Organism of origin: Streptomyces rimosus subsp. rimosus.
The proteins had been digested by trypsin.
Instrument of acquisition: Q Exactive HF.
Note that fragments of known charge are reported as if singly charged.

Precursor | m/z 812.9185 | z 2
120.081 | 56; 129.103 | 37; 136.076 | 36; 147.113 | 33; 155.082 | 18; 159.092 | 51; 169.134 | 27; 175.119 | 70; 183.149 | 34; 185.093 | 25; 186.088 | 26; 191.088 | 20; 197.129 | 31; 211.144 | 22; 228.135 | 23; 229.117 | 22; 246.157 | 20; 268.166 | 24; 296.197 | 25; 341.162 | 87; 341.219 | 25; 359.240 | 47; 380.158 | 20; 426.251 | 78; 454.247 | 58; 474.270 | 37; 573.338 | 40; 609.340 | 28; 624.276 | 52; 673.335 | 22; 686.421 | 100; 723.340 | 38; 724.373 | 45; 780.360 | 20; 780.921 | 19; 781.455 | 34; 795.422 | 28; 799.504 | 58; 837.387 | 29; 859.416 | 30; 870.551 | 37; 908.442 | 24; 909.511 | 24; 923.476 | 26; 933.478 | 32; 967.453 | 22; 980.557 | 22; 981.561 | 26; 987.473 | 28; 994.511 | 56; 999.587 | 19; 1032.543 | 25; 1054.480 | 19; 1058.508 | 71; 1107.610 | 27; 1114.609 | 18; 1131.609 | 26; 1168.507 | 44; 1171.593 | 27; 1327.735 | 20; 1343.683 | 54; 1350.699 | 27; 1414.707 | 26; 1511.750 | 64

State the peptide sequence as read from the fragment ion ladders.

From precursor m/z 812.9185 and charge 2+, the neutral mass comes to 1623.822 Da.

The y ions, taken from the C-terminus, build up from water plus a proton (19.018):
y1 147.113: +128.095 = K
y ion 673.335: +526.222 = an open gap
y ion 859.416: +186.081 = W
y ion 987.473: +128.057 = Q
y ion 1058.508: +71.035 = A
y ion 1171.593: +113.085 = L/I
y ion 1414.707: +243.114 = possibly D + K, or G + W, or R + S (order not shown)
y ion 1511.750: +97.043 = P
Gap between the last y ion and the whole peptide (MH+): 113.08 = L/I

b series, reading in from the N-terminus, initial value a proton (1.007):
b2 211.144: +210.137 = possibly L/I + P (order not shown)
b3 268.166: +57.022 = G
b4 454.247: +186.081 = W

From these steps alone: LPGWLAQW(526.222 Da)K. Leu and Ile weigh the same, so both are written L.

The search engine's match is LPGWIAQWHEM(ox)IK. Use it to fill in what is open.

526.222 Da is HEM(ox)I, whose residues add up to 526.221.
Its calculated mass is 1623.823 Da, and the precursor gives 1623.822.

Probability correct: 0.99
Peak annotations:
129.103 y(1)-H2O
147.113 y(1)
159.092 immonium W
183.149 a(2)
211.144 b(2)
268.166 b(3)
341.162 int(PGW)
426.251 a(4)
454.247 b(4)
609.340 y(5)-CH4SO
673.335 y(5)
780.921 prec-CH4SO^2
859.416 y(6)
923.476 y(7)-CH4SO
987.473 y(7)
994.511 y(8)-CH4SO
1058.508 y(8)
1171.593 y(9)
1350.699 y(11)-CH4SO
1414.707 y(11)
1511.750 y(12)